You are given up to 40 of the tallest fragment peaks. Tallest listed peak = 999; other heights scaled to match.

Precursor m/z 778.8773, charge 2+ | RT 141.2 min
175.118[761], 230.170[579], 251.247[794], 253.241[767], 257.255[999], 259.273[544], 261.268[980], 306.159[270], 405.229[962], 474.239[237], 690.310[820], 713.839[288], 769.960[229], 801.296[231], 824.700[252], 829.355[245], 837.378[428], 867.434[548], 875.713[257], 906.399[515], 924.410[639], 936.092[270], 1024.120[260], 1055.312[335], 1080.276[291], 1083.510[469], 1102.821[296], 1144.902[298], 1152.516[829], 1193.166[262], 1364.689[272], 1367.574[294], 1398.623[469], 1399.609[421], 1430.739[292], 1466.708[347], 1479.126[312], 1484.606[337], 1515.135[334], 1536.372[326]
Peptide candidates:
- [TMT6plex]-EDTDFSIDVMR: 99%
PTMs: a TMT 6/10/11-plex tag on the N-terminus | Precursor mass error: +0.6 ppm | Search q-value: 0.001 | From protein: Alanine--glyoxylate aminotransferase 2, mitochondrial (MGAL_10B072863, A0A8B6E375) | Protein positions: 252-262 | Protein's organism: Mytilus galloprovincialis | Neutral mass: 1555.740 Da | Residues whose order the peaks leave open: E1-D2, T3-D4, I7-D8
Fragment annotation: 175.118: y1; 306.159: y2; 405.229: y3; 867.434: y7; 1083.510: y9; 474.239: b2; 690.310: b4; 837.378: b5; 924.410: b6; 1152.516: b8; 906.399: b6-H2O; 230.170: tag ion

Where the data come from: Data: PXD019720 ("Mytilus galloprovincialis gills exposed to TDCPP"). Species sampled: Mytilus galloprovincialis. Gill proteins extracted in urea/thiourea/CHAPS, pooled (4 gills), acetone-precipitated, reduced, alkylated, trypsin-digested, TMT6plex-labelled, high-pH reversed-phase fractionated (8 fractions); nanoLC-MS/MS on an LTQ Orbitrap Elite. The peptides come from proteins digested with trypsin. The instrument was LTQ Orbitrap Elite.